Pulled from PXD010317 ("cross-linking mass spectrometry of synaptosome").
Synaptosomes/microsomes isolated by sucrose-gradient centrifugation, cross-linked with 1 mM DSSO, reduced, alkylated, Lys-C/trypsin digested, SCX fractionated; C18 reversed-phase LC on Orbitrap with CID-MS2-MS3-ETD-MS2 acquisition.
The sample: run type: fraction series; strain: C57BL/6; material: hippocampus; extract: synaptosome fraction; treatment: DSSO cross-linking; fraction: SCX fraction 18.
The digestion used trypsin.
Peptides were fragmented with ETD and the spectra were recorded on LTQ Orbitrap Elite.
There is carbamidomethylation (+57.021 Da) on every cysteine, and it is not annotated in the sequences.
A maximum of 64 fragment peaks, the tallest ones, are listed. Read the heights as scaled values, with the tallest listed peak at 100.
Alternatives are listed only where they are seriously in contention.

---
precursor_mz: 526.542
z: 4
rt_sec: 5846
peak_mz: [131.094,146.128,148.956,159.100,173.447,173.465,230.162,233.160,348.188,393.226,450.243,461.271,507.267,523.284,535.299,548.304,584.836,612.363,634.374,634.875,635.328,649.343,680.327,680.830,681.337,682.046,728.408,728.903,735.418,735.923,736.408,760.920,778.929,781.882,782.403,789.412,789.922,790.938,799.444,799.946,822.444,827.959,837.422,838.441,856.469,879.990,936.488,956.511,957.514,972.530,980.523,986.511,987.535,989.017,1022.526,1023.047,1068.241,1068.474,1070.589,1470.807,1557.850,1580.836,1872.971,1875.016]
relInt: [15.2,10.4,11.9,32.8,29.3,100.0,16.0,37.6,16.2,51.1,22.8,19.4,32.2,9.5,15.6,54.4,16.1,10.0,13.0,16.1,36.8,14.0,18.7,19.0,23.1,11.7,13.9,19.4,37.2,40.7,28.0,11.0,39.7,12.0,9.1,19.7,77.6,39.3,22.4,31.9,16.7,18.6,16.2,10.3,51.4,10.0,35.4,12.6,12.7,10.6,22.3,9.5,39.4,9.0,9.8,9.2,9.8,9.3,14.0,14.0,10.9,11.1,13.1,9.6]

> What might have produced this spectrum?
KSDISTLGHLVVTTQGGYVK
P(correct): 99%

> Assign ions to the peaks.
mz,ion
131.094,z1
146.128,c1
230.162,z2
233.160,c2
348.188,c3
393.226,z3
450.243,z4
461.271,c4
507.267,z5
523.284,y5
535.299,c10^2
548.304,c5
584.836,c11^2
634.374,c12^2
634.875,c12^2 iso1
635.328,z6
649.343,c6
728.408,z14^2
728.903,z14^2 iso1
735.418,c14^2
735.923,c14^2 iso1
778.929,z15^2
799.444,c15^2
799.946,c15^2 iso1
822.444,z16^2
827.959,c16^2
837.422,z8
856.469,c17^2
936.488,z9
956.511,c9
957.514,c9 iso1
987.535,c19^2
1557.850,z15+H
1875.016,c18

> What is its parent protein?
Dual E2 ubiquitin-conjugating enzyme/E3 ubiquitin-protein ligase BIRC6 (Birc6, O88738), residues 898 to 917.